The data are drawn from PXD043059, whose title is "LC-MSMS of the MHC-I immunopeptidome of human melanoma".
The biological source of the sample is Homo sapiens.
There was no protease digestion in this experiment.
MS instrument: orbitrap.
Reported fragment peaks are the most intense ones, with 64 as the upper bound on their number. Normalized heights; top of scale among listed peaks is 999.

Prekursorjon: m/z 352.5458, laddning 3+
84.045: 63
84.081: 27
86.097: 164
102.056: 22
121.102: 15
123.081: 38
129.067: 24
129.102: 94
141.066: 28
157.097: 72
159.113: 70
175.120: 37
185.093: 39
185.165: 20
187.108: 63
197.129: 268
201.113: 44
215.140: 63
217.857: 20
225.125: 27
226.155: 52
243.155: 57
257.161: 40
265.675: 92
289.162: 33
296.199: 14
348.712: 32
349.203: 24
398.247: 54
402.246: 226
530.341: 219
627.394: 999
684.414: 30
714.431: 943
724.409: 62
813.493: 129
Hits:
1. ELVSPKLNR | 0.99
Modifications: none; Formula: C46H82N14O14; Calculated mass: 1054.6135 Da; Precursor error: +2.0 ppm; Explained intensity: 83%; Bond coverage: 7 of 8; From protein: Exosome complex component RRP45 (EXOSC9, Q06265); Position in protein: 62-70; Taxon: Homo sapiens; Observed mass: 1054.616 Da
Fragment ions:
84.05	imm E-18
84.08	imm K-17
86.10	imm L/I
102.06	a1
157.10	internal SP-28
159.11	internal VS-28
175.12	y1
185.09	internal SP
187.11	internal VS
215.14	a2
225.13	b2-18
226.16	internal PK
257.16	y4-17(2+)
265.68	y4(2+)
289.16	y2
348.71	y6-18(2+)
349.20	y6-17(2+)
398.25	y7-18(2+)
402.25	y3
530.34	y4
627.39	y5
714.43	y6
813.49	y7